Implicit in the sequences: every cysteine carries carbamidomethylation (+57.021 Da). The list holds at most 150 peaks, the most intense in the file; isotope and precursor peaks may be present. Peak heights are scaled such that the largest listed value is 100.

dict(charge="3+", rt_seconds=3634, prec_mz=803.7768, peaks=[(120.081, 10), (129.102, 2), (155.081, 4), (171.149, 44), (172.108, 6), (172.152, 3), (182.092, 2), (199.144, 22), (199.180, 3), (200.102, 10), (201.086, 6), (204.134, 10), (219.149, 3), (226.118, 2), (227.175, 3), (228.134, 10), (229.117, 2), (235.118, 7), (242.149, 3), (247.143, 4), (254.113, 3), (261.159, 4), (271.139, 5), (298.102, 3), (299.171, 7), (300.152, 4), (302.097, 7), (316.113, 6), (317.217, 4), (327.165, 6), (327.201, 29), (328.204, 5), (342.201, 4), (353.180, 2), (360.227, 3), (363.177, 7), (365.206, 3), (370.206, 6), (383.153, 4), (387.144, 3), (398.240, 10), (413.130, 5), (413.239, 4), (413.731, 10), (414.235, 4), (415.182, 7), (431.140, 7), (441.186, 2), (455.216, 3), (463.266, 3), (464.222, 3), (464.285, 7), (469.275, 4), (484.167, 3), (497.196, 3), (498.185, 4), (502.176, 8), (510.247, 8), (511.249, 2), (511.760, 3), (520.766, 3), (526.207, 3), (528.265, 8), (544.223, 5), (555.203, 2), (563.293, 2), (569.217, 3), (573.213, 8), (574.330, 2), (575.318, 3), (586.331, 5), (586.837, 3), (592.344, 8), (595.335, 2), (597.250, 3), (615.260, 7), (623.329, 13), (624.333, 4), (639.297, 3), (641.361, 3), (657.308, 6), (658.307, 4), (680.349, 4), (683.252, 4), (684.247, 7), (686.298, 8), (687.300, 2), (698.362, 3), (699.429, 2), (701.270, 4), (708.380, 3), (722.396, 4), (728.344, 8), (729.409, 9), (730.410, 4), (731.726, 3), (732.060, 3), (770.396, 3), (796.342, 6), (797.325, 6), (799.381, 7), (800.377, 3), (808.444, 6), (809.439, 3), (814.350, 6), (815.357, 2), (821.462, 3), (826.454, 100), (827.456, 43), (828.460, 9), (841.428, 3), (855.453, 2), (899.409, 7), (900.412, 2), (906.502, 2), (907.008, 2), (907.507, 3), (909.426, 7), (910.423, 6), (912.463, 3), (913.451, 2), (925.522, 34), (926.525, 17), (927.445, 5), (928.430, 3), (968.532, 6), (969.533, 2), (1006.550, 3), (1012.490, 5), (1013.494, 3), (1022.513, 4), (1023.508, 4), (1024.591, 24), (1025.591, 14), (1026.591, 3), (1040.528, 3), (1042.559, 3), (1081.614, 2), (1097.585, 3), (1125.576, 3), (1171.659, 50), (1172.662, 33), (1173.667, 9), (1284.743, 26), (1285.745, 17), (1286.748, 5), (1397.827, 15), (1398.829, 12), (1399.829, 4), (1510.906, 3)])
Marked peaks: 204.134 is y(2); 317.217 is y(3); 464.285 is y(4); 592.344 is y(5); 729.409 is y(6); 365.206 is y(6)++; 826.454 is y(7); 413.731 is y(7)++; 925.522 is y(8); 463.266 is y(8)++; 1024.591 is y(9); 1171.659 is y(10); 586.331 is y(10)++; 1284.743 is y(11); 1397.827 is y(12); 1510.906 is y(13); 906.502 is y(16)++; 1006.550 is y(18)++; 199.144 is b(2); 327.201 is b(3); 398.240 is b(4); 469.275 is b(5); 899.409 is b(9); 1012.490 is b(10); 1125.576 is b(11); 129.102 is y(1)-H2O; 575.318 is y(5)-NH3; 1097.585 is y(20)-NH3++; 171.149 is a(2); 172.108 is internal QA-CO; 199.180 is internal IL-CO; 200.102 is internal QA; 201.086 is internal AE; 219.149 is internal FV-CO; 227.175 is internal IL; 228.134 is internal VQ; 229.117 is internal DI; 235.118 is internal PH; 247.143 is internal FV; 261.159 is internal IF; 271.139 is internal QAA; 298.102 is internal AED-H2O; 299.171 is internal VQA; 300.152 is internal ADI; 302.097 is internal DAD; 316.113 is internal AED; 342.201 is internal DIL; 360.227 is internal IFV; 363.177 is internal PHQ; 370.206 is internal VQAA; 413.239 is internal ADIL; 415.182 is internal DADI; 431.140 is internal EDAD; 510.247 is internal PHQF; 623.329 is internal PHQFI; 680.349 is internal PHQFIG; 120.081 is F immonium; 172.152 is a(2) isotope; 328.204 is b(3) isotope; 414.235 is y(7)++ isotope; 511.249 is internal PHQF isotope; 586.837 is y(10)++ isotope; 624.333 is internal PHQFI isotope; 730.410 is y(6) isotope; 827.456 is y(7) isotope; 828.460 is y(7) 2nd isotope; 900.412 is b(9) isotope; 907.008 is y(16)++ isotope; 907.507 is y(16)++ 2nd isotope; 926.525 is y(8) isotope; 1013.494 is b(10) isotope; 1025.591 is y(9) isotope; 1026.591 is y(9) 2nd isotope; 1172.662 is y(10) isotope; 1173.667 is y(10) 2nd isotope; 1285.745 is y(11) isotope; 1286.748 is y(11) 2nd isotope; 1398.829 is y(12) isotope; 1399.829 is y(12) 2nd isotope
Putative peptide: VVQAAEDADILIFVVPHQFIGK, probability 99%
Mods: none | Calculated mass: 2408.3104 Da | Precursor error: -0.8 ppm | Share of listed intensity explained: 74% | Cleavages seen: 17 of 21 | Protein: Glycerol-3-phosphate dehydrogenase [NAD(+)], cytoplasmic (GPD1, P21695) | Location: 79-100 | Species: Homo sapiens

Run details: Source organism: Homo sapiens. Note that fragmentation was by HCD.